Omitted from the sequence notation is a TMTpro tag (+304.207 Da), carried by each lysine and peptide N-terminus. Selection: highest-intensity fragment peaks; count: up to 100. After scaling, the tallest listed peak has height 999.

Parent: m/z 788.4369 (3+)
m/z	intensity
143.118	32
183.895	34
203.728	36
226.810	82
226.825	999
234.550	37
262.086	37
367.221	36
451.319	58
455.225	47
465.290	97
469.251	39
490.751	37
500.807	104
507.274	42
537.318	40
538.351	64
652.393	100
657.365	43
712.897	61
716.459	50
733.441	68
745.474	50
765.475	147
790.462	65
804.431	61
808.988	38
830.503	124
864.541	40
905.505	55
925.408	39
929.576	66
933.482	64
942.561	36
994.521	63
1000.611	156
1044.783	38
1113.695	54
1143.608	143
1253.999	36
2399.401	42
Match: SN(deam)LIGM(ox)GILPLEFPQGVTR
P(correct): 0.90
PTMs: deamidation on N2 and oxidation on M6 | Calculated monoisotopic mass: 2362.2891 Da | Mass error: -0.1 ppm | Matched intensity: 16% | Cleavages seen: 8 of 18 | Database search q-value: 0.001
Assignments:
m/z 1143.608: y10
m/z 733.441: b4
m/z 790.462: b5
m/z 933.482: y8
m/z 994.521: b7
m/z 804.431: y7
m/z 657.365: y6
m/z 507.274: b2

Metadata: Proteolysis: trypsin. Instrument | Orbitrap Fusion Lumos.